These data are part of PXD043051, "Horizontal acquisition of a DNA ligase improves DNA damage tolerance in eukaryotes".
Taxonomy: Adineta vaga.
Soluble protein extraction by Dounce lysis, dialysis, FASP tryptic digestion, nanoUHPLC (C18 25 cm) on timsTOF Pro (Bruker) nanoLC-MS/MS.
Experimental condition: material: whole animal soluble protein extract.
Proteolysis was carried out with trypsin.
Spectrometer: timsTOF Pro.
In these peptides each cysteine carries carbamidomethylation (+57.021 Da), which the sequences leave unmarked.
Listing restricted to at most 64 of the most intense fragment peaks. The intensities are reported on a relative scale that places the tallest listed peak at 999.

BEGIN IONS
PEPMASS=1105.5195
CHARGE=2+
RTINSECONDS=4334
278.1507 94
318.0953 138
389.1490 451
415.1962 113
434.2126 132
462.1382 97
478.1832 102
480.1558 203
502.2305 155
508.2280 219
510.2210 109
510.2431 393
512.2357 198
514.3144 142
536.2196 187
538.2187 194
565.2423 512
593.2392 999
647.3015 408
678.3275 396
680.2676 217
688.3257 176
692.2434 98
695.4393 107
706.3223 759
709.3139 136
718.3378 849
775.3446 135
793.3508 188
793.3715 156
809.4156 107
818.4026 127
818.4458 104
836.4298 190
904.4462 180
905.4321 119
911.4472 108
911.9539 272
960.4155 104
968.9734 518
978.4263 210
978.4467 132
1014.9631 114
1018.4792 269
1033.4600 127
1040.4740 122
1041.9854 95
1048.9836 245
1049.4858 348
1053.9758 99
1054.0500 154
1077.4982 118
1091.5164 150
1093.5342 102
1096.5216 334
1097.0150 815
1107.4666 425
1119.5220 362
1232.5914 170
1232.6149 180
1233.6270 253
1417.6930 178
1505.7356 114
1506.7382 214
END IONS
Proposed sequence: ICDFGISGQLTNSVAHTMMK, secure
Molecular formula: C93H152N26O30S3
Calculated monoisotopic mass: 2209.0330 Da
Error: -3.9 ppm
Matched intensity: 67%
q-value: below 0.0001
Neutral mass: 2209.024 Da
Order taken from the database: G8-Q9, S13-V14, T17-M18, M19-K20
Labelled peaks:
278.15 y2
510.24 y4
647.30 y5
718.34 y6
904.45 y8
1018.48 y9
1119.52 y10
1232.61 y11
1417.69 y13
809.42 y15^2+
911.45 y17^2+
968.97 y18^2+
1048.98 y19^2+
389.15 b3
536.22 b4
593.24 b5
706.32 b6
793.35 b7
978.43 b9
1091.52 b10
1040.47 y19-17^2+
688.33 b6-18
775.34 b7-18
960.42 b9-18
565.24 a5
678.33 a6
1096.52 parent-18^2+
1097.02 parent-17^2+
480.16 int. CDFG
1049.49 y19^2+ 13C
1233.63 y11 13C